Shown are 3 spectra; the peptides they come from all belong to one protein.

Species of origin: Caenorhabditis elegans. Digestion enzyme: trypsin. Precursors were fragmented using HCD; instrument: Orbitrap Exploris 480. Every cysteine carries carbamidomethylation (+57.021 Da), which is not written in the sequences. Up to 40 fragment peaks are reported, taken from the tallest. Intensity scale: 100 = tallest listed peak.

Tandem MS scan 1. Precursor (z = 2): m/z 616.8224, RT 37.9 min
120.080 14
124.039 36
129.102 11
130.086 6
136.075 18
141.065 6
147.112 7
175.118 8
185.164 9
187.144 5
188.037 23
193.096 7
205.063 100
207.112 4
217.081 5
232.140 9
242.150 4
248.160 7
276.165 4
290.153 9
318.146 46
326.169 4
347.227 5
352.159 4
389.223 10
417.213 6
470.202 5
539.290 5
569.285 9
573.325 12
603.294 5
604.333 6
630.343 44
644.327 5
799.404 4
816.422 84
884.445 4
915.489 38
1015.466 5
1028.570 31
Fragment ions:
y1-H2O 129.10
y1-NH3 130.09
b2-CH4SO 141.07
y1 147.11
b2 205.06
y2 248.16
a3 290.15
b3 318.15
internal PEV 326.17
y3 347.23
b4 417.21
internal WGPE 470.20
y5 573.33
b5 603.29
y6 630.34
y7 816.42
y8 915.49
y9 1028.57
Match: GM(+15.99)IVWGPEVTK
Reliability: 0.99

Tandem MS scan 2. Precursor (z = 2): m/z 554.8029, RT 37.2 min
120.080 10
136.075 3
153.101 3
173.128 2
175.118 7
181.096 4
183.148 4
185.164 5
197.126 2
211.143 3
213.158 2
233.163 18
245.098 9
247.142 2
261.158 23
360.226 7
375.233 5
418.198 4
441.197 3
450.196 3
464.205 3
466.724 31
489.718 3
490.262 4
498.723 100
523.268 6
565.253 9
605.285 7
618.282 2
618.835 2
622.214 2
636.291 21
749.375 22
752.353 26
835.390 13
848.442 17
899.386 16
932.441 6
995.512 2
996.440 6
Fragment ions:
imm F 120.08
y1 175.12
a2 233.16
b2 261.16
b3 360.23
y4 464.21
y5 565.25
y6-H2O 618.28
y6 636.29
y7 749.38
y8 848.44
y9 995.51
Match: LFVIATSSDR
Reliability: 0.99

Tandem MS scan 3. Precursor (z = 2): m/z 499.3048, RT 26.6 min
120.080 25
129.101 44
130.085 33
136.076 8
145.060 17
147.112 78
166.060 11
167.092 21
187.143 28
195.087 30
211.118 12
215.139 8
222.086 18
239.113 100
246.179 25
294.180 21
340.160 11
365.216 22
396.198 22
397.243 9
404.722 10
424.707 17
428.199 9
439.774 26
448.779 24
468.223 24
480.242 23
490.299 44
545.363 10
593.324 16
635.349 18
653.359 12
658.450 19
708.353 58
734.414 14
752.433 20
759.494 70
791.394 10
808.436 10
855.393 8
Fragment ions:
y1-H2O 129.10
y1-NH3 130.09
y1 147.11
internal TL-CO 187.14
a2 211.12
internal TL 215.14
b2 239.11
y2 246.18
b3 340.16
y8-H2O++ 439.77
y8++ 448.78
precursor-H2O++ 490.30
y5 545.36
b6-H2O 635.35
b6 653.36
y6 658.45
b7-H2O 734.41
b7 752.43
y7 759.49
Match: THTLSLVVK
Reliability: 0.99

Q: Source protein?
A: Vesicle-fusing ATPase (nsf-1, Q94392).

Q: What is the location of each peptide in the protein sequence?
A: THTLSLVVK (211-219), GMIVWGPEVTK (583-593), LFVIATSSDR (717-726).

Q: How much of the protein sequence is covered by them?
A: 30/824 residues (4%).